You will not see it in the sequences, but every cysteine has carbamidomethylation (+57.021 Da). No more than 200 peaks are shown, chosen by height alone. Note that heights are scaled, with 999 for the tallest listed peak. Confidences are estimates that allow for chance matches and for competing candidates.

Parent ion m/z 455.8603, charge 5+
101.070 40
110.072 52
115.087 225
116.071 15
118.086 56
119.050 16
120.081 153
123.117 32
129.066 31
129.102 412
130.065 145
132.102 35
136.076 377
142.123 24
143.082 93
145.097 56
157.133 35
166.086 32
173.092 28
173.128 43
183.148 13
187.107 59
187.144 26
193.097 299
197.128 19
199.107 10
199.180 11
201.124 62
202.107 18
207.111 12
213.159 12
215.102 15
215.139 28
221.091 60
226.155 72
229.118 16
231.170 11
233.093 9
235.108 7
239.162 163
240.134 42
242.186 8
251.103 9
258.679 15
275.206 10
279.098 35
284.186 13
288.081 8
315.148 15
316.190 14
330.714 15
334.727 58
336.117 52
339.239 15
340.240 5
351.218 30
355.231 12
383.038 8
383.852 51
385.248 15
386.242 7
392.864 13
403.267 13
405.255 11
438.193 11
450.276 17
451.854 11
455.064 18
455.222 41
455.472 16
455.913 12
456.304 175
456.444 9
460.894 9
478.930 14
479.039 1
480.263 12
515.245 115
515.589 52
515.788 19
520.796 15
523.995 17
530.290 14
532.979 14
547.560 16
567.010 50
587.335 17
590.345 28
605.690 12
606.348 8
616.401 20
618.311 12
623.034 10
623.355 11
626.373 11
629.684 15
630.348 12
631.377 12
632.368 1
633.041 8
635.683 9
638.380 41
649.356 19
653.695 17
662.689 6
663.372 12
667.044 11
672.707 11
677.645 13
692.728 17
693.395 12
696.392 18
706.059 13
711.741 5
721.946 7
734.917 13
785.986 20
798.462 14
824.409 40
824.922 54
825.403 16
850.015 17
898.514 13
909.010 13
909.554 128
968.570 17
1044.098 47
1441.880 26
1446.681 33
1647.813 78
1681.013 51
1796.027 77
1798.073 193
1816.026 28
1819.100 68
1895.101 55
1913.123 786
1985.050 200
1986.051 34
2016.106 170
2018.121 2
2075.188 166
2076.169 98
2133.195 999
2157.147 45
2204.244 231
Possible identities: {"AAGYDVEKNNSRIKLGLKSLV": 0.99}
Modifications: none | Formula: C100H171N29O31 | Precursor mass error: -2.0 ppm | Share of listed intensity explained: 50%
Peak annotations: {"101.07": "int AG-CO", "115.09": "a2", "118.09": "y1", "129.07": "int AG", "136.08": "immonium Y", "143.08": "b2", "173.13": "int SL-CO", "187.11": "int DV-CO", "193.10": "int GY-CO", "201.12": "int SL", "213.16": "y2-H2O", "215.10": "int DV", "215.14": "y4-NH3++", "221.09": "int GY", "229.12": "int VE", "231.17": "y2", "242.19": "int IK", "251.10": "int YD-CO", "279.10": "int YD", "336.12": "int GYD", "524.00": "y14+++", "567.01": "y15+++", "616.40": "y6", "638.38": "y17+++", "692.73": "y18+++", "711.74": "y19+++", "850.02": "y15++", "1441.88": "y13", "1681.01": "y15-H2O", "1798.07": "y16", "1895.10": "y17-H2O", "1913.12": "y17", "2133.20": "y19", "2204.24": "y20"}

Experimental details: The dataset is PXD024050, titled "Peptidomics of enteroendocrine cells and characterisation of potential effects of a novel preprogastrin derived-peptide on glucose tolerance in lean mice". Sample organism: Mus musculus. No protease digestion was performed before the peptides were measured. Mass spectrometer used: Q Exactive.